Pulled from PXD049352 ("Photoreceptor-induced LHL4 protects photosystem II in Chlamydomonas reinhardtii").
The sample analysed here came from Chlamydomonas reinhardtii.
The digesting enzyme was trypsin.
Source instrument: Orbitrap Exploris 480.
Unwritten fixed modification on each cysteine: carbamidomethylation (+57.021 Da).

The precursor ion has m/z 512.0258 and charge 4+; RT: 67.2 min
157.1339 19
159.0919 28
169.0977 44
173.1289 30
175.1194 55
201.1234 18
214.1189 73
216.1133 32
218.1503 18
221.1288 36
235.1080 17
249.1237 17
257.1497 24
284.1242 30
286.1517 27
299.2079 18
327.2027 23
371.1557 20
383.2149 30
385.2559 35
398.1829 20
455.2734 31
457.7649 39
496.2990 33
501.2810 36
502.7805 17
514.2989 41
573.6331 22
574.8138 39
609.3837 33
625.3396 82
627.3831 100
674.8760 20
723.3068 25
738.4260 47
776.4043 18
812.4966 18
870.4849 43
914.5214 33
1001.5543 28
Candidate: AAALPADSVTFSPKWAKER
Confidence in the match: 0.90
Runners-up: none found
Mods: none
Molecular formula: C93H145N25O27
Monoisotopic mass: 2044.0742 Da
Intensity explained: 43%
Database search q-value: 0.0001
Protein match: Rhodanese domain-containing protein (CHLRE_05g247450v5, A0A2K3DS48)
Residues: 495-513
Taxon: Chlamydomonas reinhardtii
Order not shown by the fragments: P5-S8, P13-E18
Explained peaks: {"imm W": 159.0919, "y1": 175.1194, "b3": 214.1189, "PAD internal": 284.1242, "y2-H2O": 286.1517, "a4": 299.2079, "b4": 327.2027, "PADS internal": 371.1557, "y7++": 457.7649, "y8++": 501.2810, "y15+++": 573.6331, "y9++": 574.8138, "y10++": 625.3396, "y11++": 674.8760, "y7": 914.5214, "y8": 1001.5543}